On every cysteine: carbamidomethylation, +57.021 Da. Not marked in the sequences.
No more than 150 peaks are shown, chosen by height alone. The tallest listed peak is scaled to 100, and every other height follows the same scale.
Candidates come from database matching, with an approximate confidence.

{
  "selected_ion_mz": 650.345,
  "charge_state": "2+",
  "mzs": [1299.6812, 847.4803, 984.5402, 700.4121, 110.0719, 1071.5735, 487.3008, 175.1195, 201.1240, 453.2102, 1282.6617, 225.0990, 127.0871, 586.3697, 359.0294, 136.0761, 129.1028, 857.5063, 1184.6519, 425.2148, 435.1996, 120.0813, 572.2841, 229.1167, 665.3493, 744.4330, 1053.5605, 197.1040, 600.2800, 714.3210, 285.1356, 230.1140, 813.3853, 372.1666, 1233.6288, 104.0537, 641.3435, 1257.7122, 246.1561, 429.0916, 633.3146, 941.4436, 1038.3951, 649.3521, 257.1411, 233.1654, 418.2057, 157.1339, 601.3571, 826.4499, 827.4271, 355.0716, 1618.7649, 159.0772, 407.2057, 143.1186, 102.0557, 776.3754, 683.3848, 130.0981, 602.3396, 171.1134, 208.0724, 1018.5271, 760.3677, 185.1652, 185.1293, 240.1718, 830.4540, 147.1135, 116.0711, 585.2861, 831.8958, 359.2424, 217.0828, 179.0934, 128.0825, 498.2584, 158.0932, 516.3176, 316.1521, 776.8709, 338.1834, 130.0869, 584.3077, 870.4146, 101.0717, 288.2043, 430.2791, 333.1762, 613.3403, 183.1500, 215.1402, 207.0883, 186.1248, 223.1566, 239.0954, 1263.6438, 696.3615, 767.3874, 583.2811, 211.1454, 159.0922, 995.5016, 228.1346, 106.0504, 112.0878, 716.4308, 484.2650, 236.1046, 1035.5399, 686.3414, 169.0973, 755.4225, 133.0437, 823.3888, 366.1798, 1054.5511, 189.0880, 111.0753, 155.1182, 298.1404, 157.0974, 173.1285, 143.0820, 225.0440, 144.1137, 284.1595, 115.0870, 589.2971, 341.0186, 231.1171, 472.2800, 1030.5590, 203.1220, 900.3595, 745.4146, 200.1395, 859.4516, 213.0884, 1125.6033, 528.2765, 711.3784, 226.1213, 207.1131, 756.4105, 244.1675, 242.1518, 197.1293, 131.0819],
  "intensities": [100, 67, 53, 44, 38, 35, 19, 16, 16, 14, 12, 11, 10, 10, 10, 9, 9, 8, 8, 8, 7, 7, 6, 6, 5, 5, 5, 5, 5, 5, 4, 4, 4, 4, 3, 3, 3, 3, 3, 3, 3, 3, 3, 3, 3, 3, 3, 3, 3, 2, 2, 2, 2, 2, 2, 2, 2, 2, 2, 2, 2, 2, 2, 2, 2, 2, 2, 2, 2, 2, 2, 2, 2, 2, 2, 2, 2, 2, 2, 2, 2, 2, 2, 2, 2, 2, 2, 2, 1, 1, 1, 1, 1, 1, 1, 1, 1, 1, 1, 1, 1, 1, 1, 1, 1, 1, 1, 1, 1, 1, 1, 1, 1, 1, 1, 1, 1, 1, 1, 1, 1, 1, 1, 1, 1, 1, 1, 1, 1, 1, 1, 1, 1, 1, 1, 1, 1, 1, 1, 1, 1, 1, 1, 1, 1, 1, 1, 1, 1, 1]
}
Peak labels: y1 = 175.1195, y2 = 246.1561, y3 = 359.2424, y4 = 430.2791, y5 = 487.3008, y6 = 586.3697, y7 = 700.4121, y8 = 847.4803, y9 = 984.5402, y10 = 1071.5735, y11 = 1184.6519, b2 = 229.1167, b3 = 316.1521, b4 = 453.2102, b5 = 600.2800, b6 = 714.3210, b7 = 813.3853, b8 = 870.4146, b9 = 941.4436, y1-NH3 = 158.0932, y7-NH3 = 683.3848, y8-NH3 = 830.4540, y9-NH3^2 = 484.2650, y10-H2O = 1053.5605, b3-H2O = 298.1404, b4-H2O = 435.1996, a2 = 201.1240, a4 = 425.2148, a5 = 572.2841, p-H2O^2 = 641.3435, p = 1299.6812, int(VG-CO) = 129.1028, int(VG) = 157.0974, int(AI-CO) = 157.1339, int(AI) = 185.1293, int(SH-CO) = 197.1040, int(SH-H2O) = 207.0883, int(SH) = 225.0990, int(VGA) = 228.1346, int(GAI) = 242.1518, int(HF-CO) = 257.1411, int(HF) = 285.1356, int(LSH) = 338.1834, int(SHF) = 372.1666, imm H = 110.0719, imm R-NH3 = 112.0878, imm F = 120.0813, imm H 13C = 111.0753
Best hit: DLSHFNVGAIAR, probability 99%
Backbone bonds with an ion: 11 of 11; Taxon: Enterobacter cloacae

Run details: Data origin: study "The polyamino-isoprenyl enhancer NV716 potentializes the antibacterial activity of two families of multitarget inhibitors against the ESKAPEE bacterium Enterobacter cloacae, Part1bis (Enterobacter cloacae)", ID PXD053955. Derived from Enterobacter cloacae. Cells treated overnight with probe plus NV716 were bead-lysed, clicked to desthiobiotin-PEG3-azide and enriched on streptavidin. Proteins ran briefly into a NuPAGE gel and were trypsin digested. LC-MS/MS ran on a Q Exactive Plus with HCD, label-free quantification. Sample details: strain: ATCC 23355; material: cell lysate; extract: streptavidin enrichment of click-labelled proteins. enzyme=trypsin. For these measurements the instrument was Q Exactive Plus. These are deconvoluted peaks, so an ion of higher charge, the precursor included, can appear at its 1+ m/z.